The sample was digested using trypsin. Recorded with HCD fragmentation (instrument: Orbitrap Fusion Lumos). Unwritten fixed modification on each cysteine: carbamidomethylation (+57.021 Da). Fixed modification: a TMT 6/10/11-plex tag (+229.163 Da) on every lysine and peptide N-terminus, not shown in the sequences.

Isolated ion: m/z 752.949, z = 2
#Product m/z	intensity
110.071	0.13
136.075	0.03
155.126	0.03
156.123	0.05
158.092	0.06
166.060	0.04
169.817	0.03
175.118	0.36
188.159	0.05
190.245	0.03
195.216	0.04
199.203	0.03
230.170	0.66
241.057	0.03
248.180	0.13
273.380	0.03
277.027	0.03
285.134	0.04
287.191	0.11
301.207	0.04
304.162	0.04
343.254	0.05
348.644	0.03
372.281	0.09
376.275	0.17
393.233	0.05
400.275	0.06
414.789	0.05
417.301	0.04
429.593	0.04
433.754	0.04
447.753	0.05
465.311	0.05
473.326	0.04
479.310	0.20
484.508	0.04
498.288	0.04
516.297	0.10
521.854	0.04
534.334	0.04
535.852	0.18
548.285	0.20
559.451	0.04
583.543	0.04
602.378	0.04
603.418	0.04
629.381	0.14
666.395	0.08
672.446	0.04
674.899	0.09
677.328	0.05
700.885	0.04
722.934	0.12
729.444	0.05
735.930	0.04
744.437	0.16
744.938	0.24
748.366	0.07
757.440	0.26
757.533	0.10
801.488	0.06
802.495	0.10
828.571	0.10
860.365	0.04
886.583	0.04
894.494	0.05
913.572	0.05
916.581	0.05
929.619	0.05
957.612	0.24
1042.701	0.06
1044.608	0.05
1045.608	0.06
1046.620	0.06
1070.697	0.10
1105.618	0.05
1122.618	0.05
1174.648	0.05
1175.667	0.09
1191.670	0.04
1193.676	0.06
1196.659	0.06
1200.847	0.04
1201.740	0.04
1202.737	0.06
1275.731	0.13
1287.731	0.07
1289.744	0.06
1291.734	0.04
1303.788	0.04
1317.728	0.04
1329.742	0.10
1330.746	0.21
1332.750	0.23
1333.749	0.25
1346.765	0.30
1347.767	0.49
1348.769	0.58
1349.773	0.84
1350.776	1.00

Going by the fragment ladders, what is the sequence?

At charge 2+, a precursor m/z of 752.949 gives a neutral mass of 1503.883 Da.

y series (read from the C-terminus; start 19.018, water plus a proton):
y1 175.118: +156.100 = R
y2 304.162: +129.044 = E
y4 548.285: +244.123 = a mass that would fit F + P, or L/I + M
y5 677.328: +129.043 = E
y6 748.366: +71.038 = A
y7 1105.618: +357.252 = K(+229.16)
Between the last y ion and the whole peptide (MH+): 399.27 = a mass that would fit A + V, or G + L/I, after taking off the terminal +229.16

b ladder (N-terminus first), start = proton (1.007):
b1 287.191: +286.184 = G with the terminal +229.16
b2 400.275: +113.084 = L/I
b3 757.533: +357.258 = K(+229.16)
b4 828.571: +71.038 = A
b5 957.612: +129.041 = E
b6 1070.697: +113.085 = L/I
b7 1201.740: +131.043 = M
Difference between MH+ less water and the last b ion: 285.14 = a mass that would fit E + R, or V + W

The assignment is GLKAELMER, and calculation gives its mass as 1503.885 Da. These steps cannot tell L from I.

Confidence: almost certain
Fragment matches: y1 at 175.118, y2 at 304.162, y4 at 548.285, y5 at 677.328, y6 at 748.366, y7 at 1105.618, b1 at 287.191, b2 at 400.275, b3 at 757.533, b4 at 828.571, b4++ at 414.789, b5 at 957.612, b5++ at 479.310, b6 at 1070.697, b6++ at 535.852, b7 at 1201.740, y1-NH3 at 158.092, a2 at 372.281, a5 at 929.619, a6 at 1042.701, precursor-NH3++ at 744.437, tag ion at 230.170, precursor-NH3++ 13C at 744.938, b7 13C at 1202.737